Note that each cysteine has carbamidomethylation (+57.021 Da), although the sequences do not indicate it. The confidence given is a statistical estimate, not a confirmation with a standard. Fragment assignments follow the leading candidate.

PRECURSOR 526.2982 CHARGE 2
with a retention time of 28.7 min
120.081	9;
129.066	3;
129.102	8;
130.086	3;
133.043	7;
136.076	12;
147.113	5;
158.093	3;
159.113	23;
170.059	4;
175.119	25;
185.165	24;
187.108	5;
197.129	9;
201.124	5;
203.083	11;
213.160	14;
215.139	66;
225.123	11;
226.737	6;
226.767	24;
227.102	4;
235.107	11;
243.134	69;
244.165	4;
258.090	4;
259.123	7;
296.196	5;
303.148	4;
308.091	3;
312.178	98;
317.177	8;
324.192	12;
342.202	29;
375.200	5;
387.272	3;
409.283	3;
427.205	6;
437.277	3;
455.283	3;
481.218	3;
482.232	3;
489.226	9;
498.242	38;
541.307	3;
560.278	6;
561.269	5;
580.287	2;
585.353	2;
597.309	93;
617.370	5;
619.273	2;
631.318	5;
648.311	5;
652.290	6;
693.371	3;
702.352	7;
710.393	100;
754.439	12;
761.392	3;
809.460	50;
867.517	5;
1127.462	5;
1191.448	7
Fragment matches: 175.119 (y1 +R); 312.178 (y2 +H); 427.205 (y3 +D); 498.242 (y4 +A); 597.309 (y5 +V); 710.393 (y6 +I); 809.460 (y7 +V); 243.134 (b2 +EL); 342.202 (b3 +V); 455.283 (b4 +I); 158.093 (y1-NH3); 481.218 (y4-NH3); 580.287 (y5-NH3); 693.371 (y6-NH3); 225.123 (b2-H2O); 324.192 (b3-H2O); 437.277 (b4-H2O); 215.139 (a2); 185.165 (int LV-CO); 213.160 (int LV)
What it could be:
#1 ELVIVADHR, probability 99%
Chemical formula: C46H78N14O14
Error: -0.3 ppm
Explained intensity: 70%
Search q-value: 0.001
Measured neutral mass: 1050.582 Da
Cleavage: one end was not made by the enzyme
Residues whose order the peaks leave open: E1-L2

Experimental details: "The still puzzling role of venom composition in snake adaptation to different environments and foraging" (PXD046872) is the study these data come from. Experimental condition: material: venom (pooled per species); extract: in-solution tryptic digest (FASP); setting: wild-caught, Amazon rainforest. The peptides come from proteins digested with trypsin. The peptides were measured on Orbitrap Exploris 480.